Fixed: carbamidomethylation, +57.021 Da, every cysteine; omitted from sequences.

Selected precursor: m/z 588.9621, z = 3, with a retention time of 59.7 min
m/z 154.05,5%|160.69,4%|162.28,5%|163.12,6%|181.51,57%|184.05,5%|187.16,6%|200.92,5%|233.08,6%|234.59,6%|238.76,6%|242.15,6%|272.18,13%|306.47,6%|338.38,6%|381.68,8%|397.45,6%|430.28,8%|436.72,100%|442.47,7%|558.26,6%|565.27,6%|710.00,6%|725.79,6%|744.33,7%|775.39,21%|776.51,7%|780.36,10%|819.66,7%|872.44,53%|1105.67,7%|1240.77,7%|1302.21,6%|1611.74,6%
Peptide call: WIESYTIPGQCVGVR, high, 90%
Modified residues: only the fixed ones | Elemental formula: C79H121N21O23S | Theoretical neutral mass: 1763.8665 Da | Share of listed intensity explained: 48% | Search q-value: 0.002 | Source protein: FAD-binding FR-type domain-containing protein (CHLRE_09g401515v5, A0A2K3DF08) | Location: 130-144 | Precursor neutral mass: 1763.864 Da
Ions assigned:
| m/z | ion |
|---|---|
| 272.18 | a2 |
| 430.28 | y4 |
| 436.72 | y8++ |
| 775.39 | y7 |
| 780.36 | b6 |
| 872.44 | y8 |

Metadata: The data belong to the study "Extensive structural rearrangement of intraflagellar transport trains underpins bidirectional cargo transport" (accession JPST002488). The sample material stems from Chlamydomonas reinhardtii. Protein digestion was performed with trypsin. Tandem mass spectra were obtained on Orbitrap Eclipse.